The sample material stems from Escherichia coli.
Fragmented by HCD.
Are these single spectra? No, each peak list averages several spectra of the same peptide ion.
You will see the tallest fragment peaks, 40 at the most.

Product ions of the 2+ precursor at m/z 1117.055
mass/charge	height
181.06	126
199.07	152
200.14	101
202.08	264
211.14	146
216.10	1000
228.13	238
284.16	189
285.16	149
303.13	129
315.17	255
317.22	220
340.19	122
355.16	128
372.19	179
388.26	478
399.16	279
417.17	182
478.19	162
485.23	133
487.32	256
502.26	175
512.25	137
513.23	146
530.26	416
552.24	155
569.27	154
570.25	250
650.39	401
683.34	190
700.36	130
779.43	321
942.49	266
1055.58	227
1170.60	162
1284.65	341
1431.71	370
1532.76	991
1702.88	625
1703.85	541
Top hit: SQSNLGITFN(+0.98)DLYEYVAGLK
Confidence in the match: 95%
Modifications: deamidation on N10 | Protein: Glutamate--cysteine ligase (gshA, P0A6W9) | Residues: 245-264 | Protein's organism: Escherichia coli | Residues whose order the peaks leave open: S1-Q2, G6-I7, T8-N10, G18-K20
Explained peaks: {"b2-NH3": 199.07, "int. NL-CO": 200.14, "int. SN": 202.08, "b2": 216.10, "int. NL": 228.13, "int. NLG": 285.16, "b3": 303.13, "int. SNL": 315.17, "y3": 317.22, "int. SNLG": 372.19, "y4": 388.26, "b4-H2O": 399.16, "b4": 417.17, "y5": 487.32, "a5": 502.26, "b5-H2O": 512.25, "b5-NH3": 513.23, "b5": 530.26, "b6-H2O": 569.27, "b6-NH3": 570.25, "y6": 650.39, "b7-NH3": 683.34, "b7": 700.36, "y7": 779.43, "y8": 942.49, "y9": 1055.58, "y10": 1170.60, "y15": 1703.85}